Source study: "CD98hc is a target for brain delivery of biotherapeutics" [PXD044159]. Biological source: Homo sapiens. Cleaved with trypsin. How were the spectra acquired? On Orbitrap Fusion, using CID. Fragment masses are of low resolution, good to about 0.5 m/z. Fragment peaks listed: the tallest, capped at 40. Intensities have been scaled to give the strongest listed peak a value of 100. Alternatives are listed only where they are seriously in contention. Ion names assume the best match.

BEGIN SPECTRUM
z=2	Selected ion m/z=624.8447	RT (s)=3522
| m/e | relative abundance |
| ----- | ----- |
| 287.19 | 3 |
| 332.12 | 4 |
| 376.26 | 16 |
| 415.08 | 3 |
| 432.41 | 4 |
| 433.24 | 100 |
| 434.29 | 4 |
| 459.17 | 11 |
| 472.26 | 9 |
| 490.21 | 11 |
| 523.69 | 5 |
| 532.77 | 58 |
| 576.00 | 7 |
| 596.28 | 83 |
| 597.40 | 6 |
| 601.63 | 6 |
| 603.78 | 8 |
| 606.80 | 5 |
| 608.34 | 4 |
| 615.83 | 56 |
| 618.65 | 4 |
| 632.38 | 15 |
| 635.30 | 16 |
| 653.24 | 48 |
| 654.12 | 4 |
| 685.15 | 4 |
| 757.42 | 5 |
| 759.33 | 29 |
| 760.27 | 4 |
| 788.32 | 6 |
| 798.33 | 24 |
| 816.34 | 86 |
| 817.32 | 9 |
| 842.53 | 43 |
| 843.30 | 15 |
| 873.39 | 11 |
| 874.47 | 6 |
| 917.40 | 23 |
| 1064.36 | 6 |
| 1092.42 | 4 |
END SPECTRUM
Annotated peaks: 376.26 y1; 433.24 y2; 596.28 y3; 759.33 y4; 816.34 y5; 917.40 y6; 459.17 y6²⁺; 1064.36 y7; 532.77 y7²⁺; 332.12 b3; 490.21 b5; 653.24 b6; 873.39 b8; 523.69 y7-H2O²⁺; 472.26 b5-H2O; 635.30 b6-H2O; 798.33 b7-H2O; 788.32 a7; 615.83 parent-H2O²⁺; 434.29 y2 13C; 597.40 y3 13C; 654.12 b6 13C; 760.27 y4 13C; 817.32 y5 13C; 874.47 b8 13C
Interpretation: AIFTGYYGK[+229.1629] (very strong, 99%)
Modified residues: a TMT 6/10/11-plex tag on K9
Calculated mass: 1247.6753 Da
Precursor error: -0.4 ppm
Source protein: 2',3'-cyclic-nucleotide 3'-phosphodiesterase (CNP, P09543)
Residues: 392-400
Protein's organism: Homo sapiens
Observed mass: 1247.675 Da